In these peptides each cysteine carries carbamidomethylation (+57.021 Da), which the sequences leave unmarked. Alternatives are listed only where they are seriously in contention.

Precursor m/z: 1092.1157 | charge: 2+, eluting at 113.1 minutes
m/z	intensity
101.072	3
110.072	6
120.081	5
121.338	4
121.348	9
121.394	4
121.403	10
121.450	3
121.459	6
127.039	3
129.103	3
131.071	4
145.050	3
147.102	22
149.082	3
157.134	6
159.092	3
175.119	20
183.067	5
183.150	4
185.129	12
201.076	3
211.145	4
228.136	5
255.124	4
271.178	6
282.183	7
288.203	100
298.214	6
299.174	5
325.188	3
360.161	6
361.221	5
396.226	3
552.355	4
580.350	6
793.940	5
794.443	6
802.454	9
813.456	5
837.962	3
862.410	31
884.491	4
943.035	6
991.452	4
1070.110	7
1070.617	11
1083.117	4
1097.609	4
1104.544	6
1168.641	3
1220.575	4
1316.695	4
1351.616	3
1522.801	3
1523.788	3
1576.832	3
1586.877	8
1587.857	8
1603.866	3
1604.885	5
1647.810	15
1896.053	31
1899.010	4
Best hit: GGLAPLAPPAGGSLRPTPLGDLR
Match probability: 90%
Runners-up: none in contention
Formula: C97H163N29O28 | Bond coverage: 7 of 22 | Protein: SRCR domain-containing protein (CHLRE_05g240700v5, A0A2K3DT68) | Species: Chlamydomonas reinhardtii | Order not fixed by the main ion series: G1-L3, P8-D21
Interpreted peaks:
m/z 175.119: y1 +R
m/z 288.203: y2 +L
m/z 1603.866: y16
m/z 802.454: y16^2
m/z 837.962: y17^2 +A
m/z 943.035: y19^2 +PL
m/z 228.136: b3 +GGL
m/z 299.174: b4 +A
m/z 396.226: b5 +P
m/z 580.350: b7 +LA
m/z 1896.053: b21
m/z 271.178: y2-NH3
m/z 1586.877: y16-NH3
m/z 793.940: y16-NH3^2
m/z 884.491: b11-H2O
m/z 552.355: a7
m/z 1083.117: precursor-H2O^2
m/z 157.134: int(LA-CO)
m/z 183.150: int(PL-CO)
m/z 185.129: int(LA)
m/z 211.145: int(PL)
m/z 282.183: int(LAP)
m/z 794.443: y16-NH3^2 isotope

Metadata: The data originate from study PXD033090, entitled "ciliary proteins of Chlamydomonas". The analysed material came from Chlamydomonas reinhardtii. Sample conditions: strain: 21gr (CC-1690, mt+); genotype: wild type; material: cilia. The enzyme used for digestion was trypsin. Data were collected with HCD fragmentation on Q Exactive HF.